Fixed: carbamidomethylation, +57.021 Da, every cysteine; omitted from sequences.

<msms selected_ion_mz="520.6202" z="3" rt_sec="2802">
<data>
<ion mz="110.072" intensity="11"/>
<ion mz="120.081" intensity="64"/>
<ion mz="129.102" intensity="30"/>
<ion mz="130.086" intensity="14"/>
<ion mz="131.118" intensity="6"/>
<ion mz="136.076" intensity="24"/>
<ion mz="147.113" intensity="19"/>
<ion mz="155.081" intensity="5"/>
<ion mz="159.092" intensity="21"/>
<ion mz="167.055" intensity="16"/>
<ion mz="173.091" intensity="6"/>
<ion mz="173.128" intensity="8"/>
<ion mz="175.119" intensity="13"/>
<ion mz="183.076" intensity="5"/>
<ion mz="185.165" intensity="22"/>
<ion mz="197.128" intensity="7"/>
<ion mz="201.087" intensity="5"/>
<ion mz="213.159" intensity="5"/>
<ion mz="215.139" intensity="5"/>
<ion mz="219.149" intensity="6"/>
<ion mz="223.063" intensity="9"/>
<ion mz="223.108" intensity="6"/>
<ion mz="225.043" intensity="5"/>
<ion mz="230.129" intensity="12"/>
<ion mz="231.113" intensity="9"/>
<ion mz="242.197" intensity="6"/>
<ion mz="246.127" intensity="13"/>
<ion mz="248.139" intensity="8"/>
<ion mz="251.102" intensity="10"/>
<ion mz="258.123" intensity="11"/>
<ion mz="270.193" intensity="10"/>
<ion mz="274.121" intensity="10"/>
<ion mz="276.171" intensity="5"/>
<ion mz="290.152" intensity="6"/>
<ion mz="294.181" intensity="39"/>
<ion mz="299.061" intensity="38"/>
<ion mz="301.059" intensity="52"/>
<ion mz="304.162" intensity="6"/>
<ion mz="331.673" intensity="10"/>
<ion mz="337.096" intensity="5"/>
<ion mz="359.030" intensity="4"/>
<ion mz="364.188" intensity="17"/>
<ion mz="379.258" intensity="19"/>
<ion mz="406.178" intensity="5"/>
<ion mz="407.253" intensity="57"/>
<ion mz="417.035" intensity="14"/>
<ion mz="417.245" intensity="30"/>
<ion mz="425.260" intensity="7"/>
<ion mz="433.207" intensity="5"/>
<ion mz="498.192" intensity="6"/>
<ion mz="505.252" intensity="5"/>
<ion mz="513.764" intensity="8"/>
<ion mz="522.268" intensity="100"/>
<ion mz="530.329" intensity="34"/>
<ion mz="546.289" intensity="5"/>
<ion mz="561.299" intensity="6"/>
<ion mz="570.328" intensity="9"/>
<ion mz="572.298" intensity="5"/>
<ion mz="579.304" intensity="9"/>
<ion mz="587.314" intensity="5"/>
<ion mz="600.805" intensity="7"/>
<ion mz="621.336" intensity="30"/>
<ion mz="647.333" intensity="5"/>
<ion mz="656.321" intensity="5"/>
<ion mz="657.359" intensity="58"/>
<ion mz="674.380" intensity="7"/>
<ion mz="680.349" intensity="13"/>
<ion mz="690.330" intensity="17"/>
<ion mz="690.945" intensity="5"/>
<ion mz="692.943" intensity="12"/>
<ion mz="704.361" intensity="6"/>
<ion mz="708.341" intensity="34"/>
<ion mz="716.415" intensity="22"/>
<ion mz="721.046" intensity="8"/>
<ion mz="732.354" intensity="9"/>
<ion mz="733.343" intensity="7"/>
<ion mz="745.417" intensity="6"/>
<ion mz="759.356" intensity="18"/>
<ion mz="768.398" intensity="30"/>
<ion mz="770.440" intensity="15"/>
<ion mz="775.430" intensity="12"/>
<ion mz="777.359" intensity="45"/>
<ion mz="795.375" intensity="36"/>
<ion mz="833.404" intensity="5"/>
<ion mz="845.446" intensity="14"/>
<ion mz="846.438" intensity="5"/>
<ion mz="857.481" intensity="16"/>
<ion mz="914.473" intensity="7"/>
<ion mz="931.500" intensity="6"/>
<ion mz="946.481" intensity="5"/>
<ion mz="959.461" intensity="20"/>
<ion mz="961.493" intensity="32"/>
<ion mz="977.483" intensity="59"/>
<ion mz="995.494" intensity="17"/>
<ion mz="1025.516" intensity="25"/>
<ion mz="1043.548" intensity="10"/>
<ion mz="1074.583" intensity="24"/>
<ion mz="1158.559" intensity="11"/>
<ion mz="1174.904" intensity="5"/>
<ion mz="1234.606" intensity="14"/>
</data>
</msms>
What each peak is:
147.11  y1 +K
561.30  y4 +EER
674.38  y5 +L
775.43  y6 +T
961.49  y8 +GE
1074.58  y9 +I
1234.61  y10 +C
213.16  b2 +VI
129.10  y1-H2O
130.09  y1-NH3
657.36  y5-NH3
185.17  a2
ID: VILCIGETLEERK, 90%
Modified residues: only the fixed ones; Calculated monoisotopic mass: 1558.8389 Da; Precursor mass error: -0.1 ppm; Share of listed intensity explained: 15%; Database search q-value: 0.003; Protein: Triosephosphate isomerase (TPI1, Q9P940); Location: 123-135; Organism: Candida albicans; Measured neutral mass: 1558.839 Da

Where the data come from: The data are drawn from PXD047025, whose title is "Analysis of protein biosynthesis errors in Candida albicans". Organism: Candida albicans. The study develops mass spectrometry and bioinformatics pipelines to detect low-level amino acid misincorporation across the Candida albicans proteome. It compares a wild-type strain with an engineered strain that misincorporates leucine at high levels at CUG codons. Each lysate was split into 8 gel fractions, and the fractions were reinjected using exclusion lists. Sample conditions: strain: T0; genotype: wild type; material: cells; medium: YPD; time: exponential phase (OD 1.0-1.5). The sample was digested using trypsin. Run on Q Exactive.